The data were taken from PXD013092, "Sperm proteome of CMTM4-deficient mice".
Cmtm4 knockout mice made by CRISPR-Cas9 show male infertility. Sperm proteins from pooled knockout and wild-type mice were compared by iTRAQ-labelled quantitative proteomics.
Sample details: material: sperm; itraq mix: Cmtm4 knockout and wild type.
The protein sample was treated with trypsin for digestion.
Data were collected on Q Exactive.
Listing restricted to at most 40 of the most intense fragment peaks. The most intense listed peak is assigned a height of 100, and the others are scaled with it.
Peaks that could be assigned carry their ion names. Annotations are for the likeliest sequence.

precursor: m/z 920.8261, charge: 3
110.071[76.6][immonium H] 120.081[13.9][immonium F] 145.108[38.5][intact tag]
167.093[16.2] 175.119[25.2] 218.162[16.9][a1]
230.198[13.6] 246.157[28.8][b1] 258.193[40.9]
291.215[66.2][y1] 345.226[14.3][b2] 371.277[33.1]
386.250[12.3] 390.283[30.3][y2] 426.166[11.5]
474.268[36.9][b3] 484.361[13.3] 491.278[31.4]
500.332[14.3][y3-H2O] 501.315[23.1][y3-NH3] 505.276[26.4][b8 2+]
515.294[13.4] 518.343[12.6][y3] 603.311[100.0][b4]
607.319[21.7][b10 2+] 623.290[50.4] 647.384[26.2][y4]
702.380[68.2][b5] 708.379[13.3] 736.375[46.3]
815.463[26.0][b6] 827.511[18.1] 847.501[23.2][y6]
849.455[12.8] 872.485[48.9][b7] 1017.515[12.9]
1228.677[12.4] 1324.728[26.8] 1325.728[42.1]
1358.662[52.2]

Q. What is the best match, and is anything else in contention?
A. (+144.10)-TVEEVLGHFGVNESTGLSLEQVK(+144.10) (firm)

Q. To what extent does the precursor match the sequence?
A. Since the calculated m/z is 920.8268, the error works out to -0.7 ppm.

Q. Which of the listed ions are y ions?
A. y1, y2, y3, y4 and y6.